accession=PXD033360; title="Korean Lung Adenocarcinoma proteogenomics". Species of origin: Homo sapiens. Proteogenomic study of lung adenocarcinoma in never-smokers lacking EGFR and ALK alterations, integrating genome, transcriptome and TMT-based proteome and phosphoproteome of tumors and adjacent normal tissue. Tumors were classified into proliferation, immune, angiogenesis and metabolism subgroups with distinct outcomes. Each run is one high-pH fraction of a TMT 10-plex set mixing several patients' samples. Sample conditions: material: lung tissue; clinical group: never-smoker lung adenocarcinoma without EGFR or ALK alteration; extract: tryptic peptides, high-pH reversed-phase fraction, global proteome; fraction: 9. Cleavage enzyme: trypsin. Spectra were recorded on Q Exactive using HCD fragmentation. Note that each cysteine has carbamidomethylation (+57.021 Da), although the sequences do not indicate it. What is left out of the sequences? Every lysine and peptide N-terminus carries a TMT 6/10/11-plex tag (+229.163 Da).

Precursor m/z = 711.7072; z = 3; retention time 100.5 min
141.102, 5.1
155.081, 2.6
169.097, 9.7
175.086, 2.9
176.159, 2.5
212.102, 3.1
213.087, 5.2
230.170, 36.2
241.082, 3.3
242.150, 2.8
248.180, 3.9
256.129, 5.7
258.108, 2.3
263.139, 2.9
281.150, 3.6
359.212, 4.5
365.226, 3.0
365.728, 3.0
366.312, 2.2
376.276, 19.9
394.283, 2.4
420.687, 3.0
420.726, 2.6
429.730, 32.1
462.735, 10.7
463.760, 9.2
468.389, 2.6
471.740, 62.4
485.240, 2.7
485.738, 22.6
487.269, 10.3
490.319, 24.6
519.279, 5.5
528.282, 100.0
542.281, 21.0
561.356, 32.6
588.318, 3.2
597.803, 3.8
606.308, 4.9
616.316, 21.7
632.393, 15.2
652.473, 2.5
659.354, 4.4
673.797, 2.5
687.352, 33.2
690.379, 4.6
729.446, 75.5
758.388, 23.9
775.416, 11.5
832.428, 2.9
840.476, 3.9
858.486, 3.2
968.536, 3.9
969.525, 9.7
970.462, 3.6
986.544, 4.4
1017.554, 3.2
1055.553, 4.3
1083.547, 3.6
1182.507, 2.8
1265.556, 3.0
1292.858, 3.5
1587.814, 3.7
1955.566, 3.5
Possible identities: {"EQEAAM(+15.99)EIQEPAANK": "90%"}
Mods: oxidation on M6 | Matched intensity: 46% | Bonds covered: 12 of 14 | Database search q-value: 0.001 | Protein: PHD finger protein 3 (PHF3, Q92576) | Taxon: Homo sapiens | Precursor neutral mass: 2132.100 Da | Residues whose order the peaks leave open: M6-I8
Assigned peaks: 230.170 [cleaved tag], 359.212 [b1], 365.226 [y5(2+)], 376.276 [y1], 487.269 [b2], 490.319 [y2], 561.356 [y3], 588.318 [a3], 616.316 [b3], 632.393 [y4], 659.354 [a4], 687.352 [b4], 729.446 [y5], 758.388 [b5], 840.476 [y6-H2O], 858.486 [y6], 968.536 [y7-H2O], 969.525 [y7-NH3], 970.462 [b7-CH4SO], 986.544 [y7], 1083.547 [b8-CH4SO]